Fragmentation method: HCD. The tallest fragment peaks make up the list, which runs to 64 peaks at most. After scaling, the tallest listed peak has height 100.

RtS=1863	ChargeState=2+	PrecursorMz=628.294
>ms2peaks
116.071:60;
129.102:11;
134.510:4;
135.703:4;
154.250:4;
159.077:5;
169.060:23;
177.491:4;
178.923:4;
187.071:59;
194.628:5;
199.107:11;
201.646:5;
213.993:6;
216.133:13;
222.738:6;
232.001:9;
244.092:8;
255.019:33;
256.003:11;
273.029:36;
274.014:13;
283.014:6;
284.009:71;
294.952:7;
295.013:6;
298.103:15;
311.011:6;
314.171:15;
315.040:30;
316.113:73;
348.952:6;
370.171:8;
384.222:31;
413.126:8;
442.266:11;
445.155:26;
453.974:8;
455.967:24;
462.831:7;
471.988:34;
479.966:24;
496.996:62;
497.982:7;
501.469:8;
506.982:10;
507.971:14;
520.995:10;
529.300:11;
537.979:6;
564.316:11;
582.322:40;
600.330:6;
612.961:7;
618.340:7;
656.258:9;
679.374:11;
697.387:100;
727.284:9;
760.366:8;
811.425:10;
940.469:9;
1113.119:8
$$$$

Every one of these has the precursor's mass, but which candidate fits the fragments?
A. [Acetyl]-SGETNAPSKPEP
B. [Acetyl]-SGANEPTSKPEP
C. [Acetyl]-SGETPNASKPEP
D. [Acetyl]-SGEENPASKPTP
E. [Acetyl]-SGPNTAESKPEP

The answer is [Acetyl]-SGEENPASKPTP, option D. Tally of matched b and y ions: 4 for A, 2 for B, 4 for C, 13 for D and 2 for E.

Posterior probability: 0.99
Interpreted peaks: 116.071 y1 +P, 314.171 y3 +PT, 442.266 y4 +K, 529.300 y5 +S, 600.330 y6 +A, 697.387 y7 +P, 811.425 y8 +N, 940.469 y9 +E, 187.071 b2 +[Acetyl]-SG, 316.113 b3 +E, 445.155 b4 +E, 656.258 b6 +NP, 727.284 b7 +A, 199.107 y2-H2O, 582.322 y6-H2O, 679.374 y7-H2O, 169.060 b2-H2O, 298.103 b3-H2O, 159.077 a2, 216.133 int(SK), 244.092 int(EN), 370.171 int(NPAS), 384.222 int(PASK)